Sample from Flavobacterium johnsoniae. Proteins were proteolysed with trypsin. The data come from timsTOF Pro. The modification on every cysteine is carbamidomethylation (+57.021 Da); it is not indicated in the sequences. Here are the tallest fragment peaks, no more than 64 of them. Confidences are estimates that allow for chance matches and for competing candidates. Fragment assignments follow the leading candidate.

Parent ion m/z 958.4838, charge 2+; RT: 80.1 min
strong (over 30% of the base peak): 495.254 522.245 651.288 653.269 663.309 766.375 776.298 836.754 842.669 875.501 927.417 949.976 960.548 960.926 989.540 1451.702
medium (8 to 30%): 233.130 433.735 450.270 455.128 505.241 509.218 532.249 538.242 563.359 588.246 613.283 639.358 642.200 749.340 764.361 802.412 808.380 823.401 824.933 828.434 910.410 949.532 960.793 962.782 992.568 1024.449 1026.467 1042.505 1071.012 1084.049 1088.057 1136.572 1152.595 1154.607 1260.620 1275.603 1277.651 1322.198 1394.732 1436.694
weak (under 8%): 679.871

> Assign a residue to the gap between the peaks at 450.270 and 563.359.
The spacing comes out at 113.089. That corresponds to leucine or isoleucine (L/I), residue mass 113.084.

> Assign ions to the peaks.
450.270 = y4 | 563.359 = y5 +L | 875.501 = y8 +PTN | 989.540 = y9 +N | 1152.595 = y10 +Y | 1394.732 = y12 +EL | 828.434 = y14^2 +NF | 522.245 = b4 | 651.288 = b5 +E | 764.361 = b6 +L | 927.417 = b7 +Y | 910.410 = b7-NH3 | 1024.449 = b8-NH3 | 233.130 = a2 | 949.976 = prec-NH3^2

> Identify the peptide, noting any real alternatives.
{"M(ox)LNFELYNPTNLVFGK": "99%"}

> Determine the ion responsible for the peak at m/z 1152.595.
m/z 1152.595 corresponds to y10, i.e. the last 10 residues (YNPTNLVFGK), charge 1+.

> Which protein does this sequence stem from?
NADP-dependent alcohol dehydrogenase (SAMN05444388_10952, A0A1M5RZC6), residues 1 to 16.